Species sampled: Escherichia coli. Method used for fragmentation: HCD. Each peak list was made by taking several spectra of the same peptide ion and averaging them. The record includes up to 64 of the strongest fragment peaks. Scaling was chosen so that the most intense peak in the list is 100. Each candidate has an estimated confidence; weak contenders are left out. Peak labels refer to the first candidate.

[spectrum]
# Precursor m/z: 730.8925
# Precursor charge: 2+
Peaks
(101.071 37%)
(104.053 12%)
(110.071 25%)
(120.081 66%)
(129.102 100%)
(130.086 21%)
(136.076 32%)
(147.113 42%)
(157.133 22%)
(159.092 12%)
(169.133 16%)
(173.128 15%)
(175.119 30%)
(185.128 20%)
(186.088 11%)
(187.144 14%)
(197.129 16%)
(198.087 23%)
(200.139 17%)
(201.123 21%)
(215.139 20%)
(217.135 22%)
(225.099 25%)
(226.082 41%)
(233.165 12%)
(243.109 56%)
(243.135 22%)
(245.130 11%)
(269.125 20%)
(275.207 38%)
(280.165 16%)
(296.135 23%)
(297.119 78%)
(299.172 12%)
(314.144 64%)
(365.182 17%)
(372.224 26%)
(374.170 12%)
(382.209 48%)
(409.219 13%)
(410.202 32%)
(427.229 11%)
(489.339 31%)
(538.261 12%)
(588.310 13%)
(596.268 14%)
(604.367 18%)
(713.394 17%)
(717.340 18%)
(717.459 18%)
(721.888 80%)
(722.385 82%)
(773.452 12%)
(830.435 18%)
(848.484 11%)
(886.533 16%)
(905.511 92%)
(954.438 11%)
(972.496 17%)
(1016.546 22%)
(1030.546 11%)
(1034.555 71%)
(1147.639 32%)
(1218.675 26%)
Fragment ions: 147.113 (y1 +K), 275.207 (y2 +K), 489.339 (y4 +TL), 604.367 (y5 +D), 848.484 (y7 +ML), 905.511 (y8 +G), 1034.555 (y9 +E), 1147.639 (y10 +L), 1218.675 (y11 +A), 243.109 (b2 +QN), 314.144 (b3 +A), 427.229 (b4 +L), 129.102 (y1-H2O), 130.086 (y1-NH3), 1016.546 (y9-H2O), 225.099 (b2-H2O), 226.082 (b2-NH3), 296.135 (b3-H2O), 297.119 (b3-NH3), 409.219 (b4-H2O), 410.202 (b4-NH3), 538.261 (b5-H2O), 596.268 (b6-NH3), 954.438 (b9-H2O), 101.071 (a1), 721.888 (prec-H2O^2), 722.385 (prec-NH3^2), 157.133 (internal AL-CO), 185.128 (internal AL), 186.088 (internal NA), 187.144 (internal TL-CO), 197.129 (internal TL-H2O), 215.139 (internal TL), 217.135 (internal ML-CO), 243.135 (internal LE), 245.130 (internal ML), 299.172 (internal NAL), 104.053 (imm(M))
Ranked matches: {"QNALEGMLDTLKK": "very strong"}
Mods: none; Explained intensity: 70%; Bonds covered: 9 of 12